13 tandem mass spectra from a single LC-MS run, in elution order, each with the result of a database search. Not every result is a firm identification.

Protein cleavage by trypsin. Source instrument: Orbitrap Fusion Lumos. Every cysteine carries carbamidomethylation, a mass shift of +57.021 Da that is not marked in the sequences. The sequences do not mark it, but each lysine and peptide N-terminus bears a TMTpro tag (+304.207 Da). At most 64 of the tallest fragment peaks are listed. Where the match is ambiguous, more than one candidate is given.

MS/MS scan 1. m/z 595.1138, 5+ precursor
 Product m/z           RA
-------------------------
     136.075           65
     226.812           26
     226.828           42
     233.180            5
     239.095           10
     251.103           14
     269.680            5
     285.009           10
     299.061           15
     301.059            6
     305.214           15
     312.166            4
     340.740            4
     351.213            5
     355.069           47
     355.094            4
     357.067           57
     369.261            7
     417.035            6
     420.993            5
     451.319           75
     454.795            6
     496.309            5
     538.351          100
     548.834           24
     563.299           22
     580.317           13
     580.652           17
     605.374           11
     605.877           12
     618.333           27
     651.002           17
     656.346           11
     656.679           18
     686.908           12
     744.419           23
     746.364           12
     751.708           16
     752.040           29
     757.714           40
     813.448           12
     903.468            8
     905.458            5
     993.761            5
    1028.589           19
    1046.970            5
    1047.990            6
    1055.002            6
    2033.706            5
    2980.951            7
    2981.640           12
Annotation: Y immonium (136.075) | int(YS) (251.103) | y2++ (269.680) | tag ion (305.214) | y3++ (351.213) | b1++ (369.261) | y1 (451.319) | b3++ (454.795) | b4-H2O++ (496.309) | y2 (538.351) | b5++ (548.834) | b10+++ (580.317) | b10+++ isotope (580.652) | b6++ (605.374) | b6++ isotope (605.877) | b11+++ (618.333) | b12+++ (656.346) | b12+++ isotope (656.679) | b7++ (686.908) | b8++ (744.419) | y5 (903.468)
Suggested sequence: KGNTSLYDHNNNTSDYSK isolated at M+1
Certainty: good, 85%
Other candidates: KGNTSLYDHNDNTSDYSK [speculative, 10%]
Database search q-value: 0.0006

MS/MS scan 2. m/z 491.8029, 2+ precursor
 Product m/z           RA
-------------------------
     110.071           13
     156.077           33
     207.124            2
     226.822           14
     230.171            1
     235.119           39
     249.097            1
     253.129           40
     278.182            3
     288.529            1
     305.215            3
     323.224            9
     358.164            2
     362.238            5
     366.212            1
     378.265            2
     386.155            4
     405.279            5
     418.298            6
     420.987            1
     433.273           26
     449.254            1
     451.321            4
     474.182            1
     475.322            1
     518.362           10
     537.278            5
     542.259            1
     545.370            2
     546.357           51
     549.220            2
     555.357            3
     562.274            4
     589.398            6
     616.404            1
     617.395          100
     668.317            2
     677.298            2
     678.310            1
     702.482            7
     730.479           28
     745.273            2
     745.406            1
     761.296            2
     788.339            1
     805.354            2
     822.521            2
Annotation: H immonium (110.071) | y1 (156.077) | y2-H2O (235.119) | y2 (253.129) | tag ion (305.215) | b1 (362.238) | y3 (366.212) | a2 (405.279) | b2 (433.273) | a3 (518.362) | b3 (546.357) | a4 (589.398) | b4 (617.395) | a5 (702.482) | b5 (730.479)
Suggested sequence: GAIALPH
Certainty: firm, 99%
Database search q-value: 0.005

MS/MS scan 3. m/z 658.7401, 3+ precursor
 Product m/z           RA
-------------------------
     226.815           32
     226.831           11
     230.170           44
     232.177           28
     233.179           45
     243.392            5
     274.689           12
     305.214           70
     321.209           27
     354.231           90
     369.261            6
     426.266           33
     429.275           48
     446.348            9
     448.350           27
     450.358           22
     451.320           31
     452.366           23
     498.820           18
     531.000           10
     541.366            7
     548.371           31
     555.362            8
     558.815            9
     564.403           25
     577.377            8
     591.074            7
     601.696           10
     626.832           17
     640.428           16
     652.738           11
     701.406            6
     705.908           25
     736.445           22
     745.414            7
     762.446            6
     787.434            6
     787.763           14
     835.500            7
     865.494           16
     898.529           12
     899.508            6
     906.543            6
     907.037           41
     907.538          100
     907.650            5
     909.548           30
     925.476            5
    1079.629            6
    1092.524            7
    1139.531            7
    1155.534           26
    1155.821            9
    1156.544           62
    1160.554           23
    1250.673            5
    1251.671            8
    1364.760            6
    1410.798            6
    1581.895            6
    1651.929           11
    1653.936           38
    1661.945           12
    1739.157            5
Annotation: tag ion (305.214) | b1++ (369.261) | y1 (451.320) | b4++ (498.820) | b5++ (555.362) | y2 (564.403) | parent-H2O+++ (652.738) | b8++ (705.908) | y4 (736.445) | b9++ (762.446) | y5 (865.494) | y7 (1079.629) | b8 (1410.798)
Suggested sequence: KGTTLQ[Deamidated]GDLK
Certainty: good, 85%
Other candidates: none of these [speculative, 15%]
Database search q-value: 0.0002

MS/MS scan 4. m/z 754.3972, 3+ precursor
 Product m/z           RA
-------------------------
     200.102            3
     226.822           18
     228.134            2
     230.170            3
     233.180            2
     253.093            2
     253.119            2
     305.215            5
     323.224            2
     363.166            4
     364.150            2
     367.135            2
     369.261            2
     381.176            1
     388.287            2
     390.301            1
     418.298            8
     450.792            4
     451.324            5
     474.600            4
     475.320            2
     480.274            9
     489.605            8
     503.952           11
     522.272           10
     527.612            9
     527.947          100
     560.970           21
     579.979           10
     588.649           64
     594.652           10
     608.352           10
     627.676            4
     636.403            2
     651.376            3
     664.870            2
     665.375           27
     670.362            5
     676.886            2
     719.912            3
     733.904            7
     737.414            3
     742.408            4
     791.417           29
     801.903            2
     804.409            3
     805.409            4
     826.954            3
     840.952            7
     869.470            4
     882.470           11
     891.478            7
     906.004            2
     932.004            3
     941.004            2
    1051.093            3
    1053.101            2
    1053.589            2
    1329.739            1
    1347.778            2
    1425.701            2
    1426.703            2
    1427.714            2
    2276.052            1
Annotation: y2 (253.119) | tag ion (305.215) | y3-H2O (363.166) | y3-NH3 (364.150) | int(NHD) (367.135) | b1++ (369.261) | y3 (381.176) | b2++ (450.792) | b4++ (608.352) | b5++ (665.375) | b6++ (733.904) | b7++ (791.417) | b8++ (840.952) | b9-H2O++ (882.470) | b9++ (891.478) | b10-H2O++ (932.004) | b10++ (941.004) | b5 (1329.739)
Suggested sequence: KYWENHDVTVQAY
Certainty: firm, 99%
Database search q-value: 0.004

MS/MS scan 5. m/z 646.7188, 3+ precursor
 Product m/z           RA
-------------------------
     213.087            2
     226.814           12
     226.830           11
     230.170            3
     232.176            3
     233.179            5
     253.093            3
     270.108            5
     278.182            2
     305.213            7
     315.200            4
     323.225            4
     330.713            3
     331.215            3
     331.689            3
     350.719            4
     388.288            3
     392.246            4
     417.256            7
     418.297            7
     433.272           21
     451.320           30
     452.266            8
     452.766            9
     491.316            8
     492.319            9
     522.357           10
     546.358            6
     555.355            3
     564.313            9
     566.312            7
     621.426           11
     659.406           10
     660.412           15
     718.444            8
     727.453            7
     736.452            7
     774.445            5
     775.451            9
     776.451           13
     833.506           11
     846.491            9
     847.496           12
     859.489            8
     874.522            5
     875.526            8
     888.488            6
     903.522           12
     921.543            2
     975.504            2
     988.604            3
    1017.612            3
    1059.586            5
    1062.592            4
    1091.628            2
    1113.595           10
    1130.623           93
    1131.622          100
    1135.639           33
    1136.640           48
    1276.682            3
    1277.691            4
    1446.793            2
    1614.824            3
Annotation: tag ion (305.213) | y5++ (417.256) | b1 (433.272) | y1 (451.320) | b2 (546.358) | y3 (621.426) | b4 (718.444) | y4 (736.452) | y5 (833.506) | a6 (875.526) | b6 (903.522)
Suggested sequence: QLTAQGLSPDGLK isolated at M+2
Certainty: firm, 99%

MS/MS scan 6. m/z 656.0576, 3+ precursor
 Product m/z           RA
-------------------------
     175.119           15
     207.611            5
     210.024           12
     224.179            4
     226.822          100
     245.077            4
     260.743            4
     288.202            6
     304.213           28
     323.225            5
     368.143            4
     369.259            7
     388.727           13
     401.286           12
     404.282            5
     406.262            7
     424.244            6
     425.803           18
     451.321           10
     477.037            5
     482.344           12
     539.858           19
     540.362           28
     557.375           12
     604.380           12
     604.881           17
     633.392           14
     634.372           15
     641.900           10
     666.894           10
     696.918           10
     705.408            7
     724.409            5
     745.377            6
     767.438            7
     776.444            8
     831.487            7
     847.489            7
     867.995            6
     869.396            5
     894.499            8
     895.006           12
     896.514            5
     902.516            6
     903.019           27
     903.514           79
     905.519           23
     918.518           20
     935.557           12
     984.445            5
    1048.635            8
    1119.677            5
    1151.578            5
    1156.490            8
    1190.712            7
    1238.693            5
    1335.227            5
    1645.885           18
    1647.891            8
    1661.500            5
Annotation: y1 (175.119) | y2++ (304.213) | y4-NH3++ (388.727) | b1 (406.262) | y5-NH3++ (424.244) | b3 (634.372) | y11++ (666.894) | b4 (705.408) | y12++ (724.409) | b5 (776.444) | b6 (847.489) | b13++ (896.514) | b7 (918.518) | y6 (935.557) | y7 (1048.635) | y8 (1119.677) | y9 (1190.712)
Suggested sequence: TLDAAAALAAAN[Deamidated]KR
Certainty: good, 95%
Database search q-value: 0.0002

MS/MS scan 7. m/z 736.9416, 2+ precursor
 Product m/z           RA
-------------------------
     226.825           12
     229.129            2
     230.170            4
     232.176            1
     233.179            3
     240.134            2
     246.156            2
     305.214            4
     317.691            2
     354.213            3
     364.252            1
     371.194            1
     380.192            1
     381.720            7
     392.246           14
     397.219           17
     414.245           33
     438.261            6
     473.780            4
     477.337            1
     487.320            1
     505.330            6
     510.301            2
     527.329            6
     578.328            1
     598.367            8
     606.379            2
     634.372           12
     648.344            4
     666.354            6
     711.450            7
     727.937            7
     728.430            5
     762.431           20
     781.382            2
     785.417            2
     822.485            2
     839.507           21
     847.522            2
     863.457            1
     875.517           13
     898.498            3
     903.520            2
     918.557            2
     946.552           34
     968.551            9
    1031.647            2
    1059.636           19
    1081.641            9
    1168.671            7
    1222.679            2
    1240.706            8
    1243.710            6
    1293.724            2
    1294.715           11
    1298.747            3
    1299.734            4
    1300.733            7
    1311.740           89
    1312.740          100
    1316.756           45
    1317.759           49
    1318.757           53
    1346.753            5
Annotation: y2-NH3 (229.129) | int(PAA) (240.134) | y2 (246.156) | tag ion (305.214) | a1 (364.252) | int(LEQ) (371.194) | b1 (392.246) | y4-NH3 (397.219) | y4 (414.245) | a2 (477.337) | b2-H2O (487.320) | b2 (505.330) | y5-NH3 (510.301) | y5 (527.329) | y6 (598.367) | a3 (606.379) | b3 (634.372) | y7 (711.450) | parent-H2O++ (727.937) | parent-NH3++ (728.430) | b4 (762.431) | y8-NH3 (822.485) | y8 (839.507) | a5 (847.522) | b5 (875.517) | a6 (918.557) | b6 (946.552) | y9 (968.551) | a7 (1031.647) | b7 (1059.636) | y10 (1081.641)
Suggested sequence: SLEQLAIPAAR
Certainty: firm, 99%
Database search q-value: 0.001

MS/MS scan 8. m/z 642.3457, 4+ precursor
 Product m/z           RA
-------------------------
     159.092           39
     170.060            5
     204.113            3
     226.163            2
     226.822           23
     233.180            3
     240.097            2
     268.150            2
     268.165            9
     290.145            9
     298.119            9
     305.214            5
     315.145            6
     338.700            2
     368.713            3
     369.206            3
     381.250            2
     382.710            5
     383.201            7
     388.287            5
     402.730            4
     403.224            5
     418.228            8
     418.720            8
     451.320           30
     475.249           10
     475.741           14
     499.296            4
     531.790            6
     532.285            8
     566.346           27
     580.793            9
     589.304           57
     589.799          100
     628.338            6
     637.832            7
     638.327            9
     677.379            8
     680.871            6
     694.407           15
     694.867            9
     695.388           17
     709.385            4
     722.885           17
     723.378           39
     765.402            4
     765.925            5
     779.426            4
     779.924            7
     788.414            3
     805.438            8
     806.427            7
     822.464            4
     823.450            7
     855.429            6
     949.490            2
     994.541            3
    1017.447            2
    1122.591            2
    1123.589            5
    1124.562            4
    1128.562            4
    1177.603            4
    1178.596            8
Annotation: W immonium (159.092) | y1++ (226.163) | int(PLG) (268.165) | tag ion (305.214) | int(WQ) (315.145) | y3-H2O++ (338.700) | int(PLGL) (381.250) | b4++ (383.201) | y4-H2O++ (402.730) | y4-NH3++ (403.224) | b5++ (418.720) | y1 (451.320) | b6++ (475.741) | b2 (499.296) | b7++ (532.285) | y2 (566.346) | b8-H2O++ (580.793) | b8++ (589.799) | b3 (628.338) | b9++ (638.327) | y3-NH3 (677.379) | y3 (694.407) | b10++ (694.867) | int(PLGLWQ) (695.388) | b11++ (723.378) | b4 (765.402) | b12++ (779.924) | y4-NH3 (805.438) | y4 (822.464) | b8 (1178.596)
Suggested sequence: GHQ[Deamidated]HANLDPLGLWQQDK
Certainty: good, 90%
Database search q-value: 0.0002

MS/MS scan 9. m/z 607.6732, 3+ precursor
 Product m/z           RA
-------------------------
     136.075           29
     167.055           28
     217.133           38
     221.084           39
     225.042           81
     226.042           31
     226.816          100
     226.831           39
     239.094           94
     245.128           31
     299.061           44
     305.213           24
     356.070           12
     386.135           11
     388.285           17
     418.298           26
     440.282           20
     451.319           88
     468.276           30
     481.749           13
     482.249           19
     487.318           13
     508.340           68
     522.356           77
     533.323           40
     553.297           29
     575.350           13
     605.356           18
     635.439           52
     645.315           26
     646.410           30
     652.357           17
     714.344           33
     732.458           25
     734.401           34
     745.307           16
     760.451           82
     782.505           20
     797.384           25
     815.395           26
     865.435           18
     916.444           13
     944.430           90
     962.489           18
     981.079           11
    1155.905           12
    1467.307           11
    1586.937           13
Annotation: tag ion (305.213) | b1 (418.298) | y1 (451.319) | y6++ (481.749) | y2 (508.340) | b2 (533.323) | y3 (605.356) | b3 (646.410) | a4 (732.458) | y4 (734.401) | b4 (760.451) | y5 (865.435) | y6 (962.489)
Suggested sequence: LDLNVPMEN[Ammonia-loss]GK
Certainty: fair, 75%
Other candidates: none of these [speculative, 25%]

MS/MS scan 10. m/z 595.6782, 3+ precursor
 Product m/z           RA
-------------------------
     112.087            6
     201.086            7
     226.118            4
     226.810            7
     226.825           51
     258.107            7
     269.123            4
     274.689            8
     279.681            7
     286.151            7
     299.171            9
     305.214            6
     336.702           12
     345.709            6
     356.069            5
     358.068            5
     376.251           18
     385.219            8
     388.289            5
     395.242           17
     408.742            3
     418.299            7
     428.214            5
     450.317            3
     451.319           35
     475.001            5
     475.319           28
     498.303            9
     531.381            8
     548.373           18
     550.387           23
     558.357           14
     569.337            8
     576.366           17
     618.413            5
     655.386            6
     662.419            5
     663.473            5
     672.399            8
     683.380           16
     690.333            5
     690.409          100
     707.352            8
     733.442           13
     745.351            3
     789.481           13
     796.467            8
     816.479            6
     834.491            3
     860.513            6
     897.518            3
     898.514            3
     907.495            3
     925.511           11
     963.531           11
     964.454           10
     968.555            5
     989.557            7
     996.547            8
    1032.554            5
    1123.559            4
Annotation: R-NH3 immonium (112.087) | int(AE) (201.086) | y2-NH3 (269.123) | y2 (286.151) | int(LNA) (299.171) | tag ion (305.214) | b1 (376.251) | y3 (385.219) | int(AELN) (428.214) | b2 (475.319) | y4 (498.303) | a3 (548.373) | b3-H2O (558.357) | y5 (569.337) | b3 (576.366) | a4 (662.419) | b4-H2O (672.399) | y6 (683.380) | b4 (690.409) | b5 (789.481) | y7 (796.467) | b6 (860.513) | y8-H2O (907.495) | y8 (925.511) | b7 (989.557) | y9 (996.547)
Suggested sequence: AVTNVAELNALVE[Dehydrated]R
Certainty: good, 85%
Other candidates: none of these [speculative, 15%]
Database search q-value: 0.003

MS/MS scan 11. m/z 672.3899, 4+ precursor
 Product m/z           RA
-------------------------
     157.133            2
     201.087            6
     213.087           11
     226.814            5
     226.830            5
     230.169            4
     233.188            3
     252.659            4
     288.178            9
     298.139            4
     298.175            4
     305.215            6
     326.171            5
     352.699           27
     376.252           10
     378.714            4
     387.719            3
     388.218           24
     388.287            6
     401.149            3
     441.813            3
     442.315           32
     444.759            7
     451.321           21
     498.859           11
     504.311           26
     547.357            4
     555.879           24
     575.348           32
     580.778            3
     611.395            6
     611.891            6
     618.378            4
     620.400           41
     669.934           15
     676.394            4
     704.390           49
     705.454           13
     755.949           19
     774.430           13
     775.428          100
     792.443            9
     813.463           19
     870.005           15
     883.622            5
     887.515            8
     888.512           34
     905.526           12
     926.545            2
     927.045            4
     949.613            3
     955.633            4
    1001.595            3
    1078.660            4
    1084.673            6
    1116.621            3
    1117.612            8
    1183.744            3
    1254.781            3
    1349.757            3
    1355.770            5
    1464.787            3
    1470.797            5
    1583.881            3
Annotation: int(AE) (201.087) | tag ion (305.215) | b1 (376.252) | y2++ (442.315) | y1 (451.321) | y3++ (498.859) | b2 (504.311) | a3 (547.357) | y4++ (555.879) | b3 (575.348) | y5-H2O++ (611.395) | y5-NH3++ (611.891) | y5++ (620.400) | y6++ (669.934) | a4 (676.394) | b4 (704.390) | y7++ (705.454) | b5 (775.428) | y2 (883.622) | b6 (888.512) | b7 (1001.595) | b8 (1116.621)
Suggested sequence: AQAEAILDCAVENIKK isolated at M+1
Certainty: firm, 99%
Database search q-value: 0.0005

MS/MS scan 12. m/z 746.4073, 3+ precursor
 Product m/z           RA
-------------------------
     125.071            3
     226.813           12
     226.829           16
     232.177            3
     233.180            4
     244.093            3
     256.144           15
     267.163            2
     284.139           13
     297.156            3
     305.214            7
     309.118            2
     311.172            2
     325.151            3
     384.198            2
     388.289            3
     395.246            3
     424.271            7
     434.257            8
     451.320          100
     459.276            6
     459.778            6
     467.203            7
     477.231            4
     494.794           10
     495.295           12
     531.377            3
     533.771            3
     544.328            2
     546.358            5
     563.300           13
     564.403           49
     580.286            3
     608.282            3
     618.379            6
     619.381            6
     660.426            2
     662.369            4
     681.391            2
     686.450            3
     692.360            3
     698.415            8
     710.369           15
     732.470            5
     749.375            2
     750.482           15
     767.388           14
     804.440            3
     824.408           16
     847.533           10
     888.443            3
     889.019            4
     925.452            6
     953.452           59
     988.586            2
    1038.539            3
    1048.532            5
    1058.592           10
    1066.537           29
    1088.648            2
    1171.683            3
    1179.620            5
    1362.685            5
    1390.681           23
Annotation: int(GGE) (244.093) | int(PW-CO) (256.144) | int(PW) (284.139) | tag ion (305.214) | int(D[Dehydrated]GGP) (309.118) | int(ID[Dehydrated]GG) (325.151) | y4++ (424.271) | b1 (434.257) | y1 (451.320) | b2 (563.300) | y2 (564.403) | b3-H2O (692.360) | b3 (710.369) | y3-H2O (732.470) | b4-H2O (749.375) | y3 (750.482) | b4 (767.388) | b5 (824.408) | y4 (847.533) | a6 (925.452) | b6 (953.452) | a7 (1038.539) | b7-H2O (1048.532) | y7 (1058.592) | b7 (1066.537) | y8 (1171.683) | b8 (1179.620) | a11 (1362.685) | b11 (1390.681)
Suggested sequence: EEFGGELID[Dehydrated]GGPWLK
Certainty: good, 85%
Other candidates: none of these [speculative, 15%]
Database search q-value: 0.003

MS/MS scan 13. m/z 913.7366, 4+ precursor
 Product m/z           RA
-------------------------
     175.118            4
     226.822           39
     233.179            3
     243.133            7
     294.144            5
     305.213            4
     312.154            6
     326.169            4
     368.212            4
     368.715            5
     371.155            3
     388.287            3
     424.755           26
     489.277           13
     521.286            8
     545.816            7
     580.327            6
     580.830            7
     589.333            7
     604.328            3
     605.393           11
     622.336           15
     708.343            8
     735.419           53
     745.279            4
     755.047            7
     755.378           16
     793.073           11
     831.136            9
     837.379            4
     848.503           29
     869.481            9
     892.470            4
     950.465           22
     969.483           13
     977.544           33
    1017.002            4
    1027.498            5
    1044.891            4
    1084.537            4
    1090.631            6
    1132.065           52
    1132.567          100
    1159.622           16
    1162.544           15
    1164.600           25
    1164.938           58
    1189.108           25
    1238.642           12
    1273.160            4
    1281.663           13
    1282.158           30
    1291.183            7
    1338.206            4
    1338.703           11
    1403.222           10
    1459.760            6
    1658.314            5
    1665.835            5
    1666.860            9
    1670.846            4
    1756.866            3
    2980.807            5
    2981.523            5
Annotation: y1 (175.118) | tag ion (305.213) | int(PDI) (326.169) | b2 (521.286) | b3-H2O (604.328) | b3 (622.336) | y6 (708.343) | b4 (735.419) | y17+++ (755.047) | y17+++ isotope (755.378) | y7 (837.379) | b5 (848.503) | y21+++ (892.470) | y8 (950.465) | b6 (977.544) | b7 (1090.631) | y17++ (1132.065) | y17++ isotope (1132.567) | y10 (1162.544) | y20++ (1281.663) | y20++ isotope (1282.158) | y21++ (1338.206) | y21++ isotope (1338.703)
Suggested sequence: TDTLLEISVLPLDSYAKPDIEANYQGR + a sodium ion in place of a proton (+21.982 Da) (site open)
Certainty: tentative, 40%
Other candidates: none of these [tentative, 60%]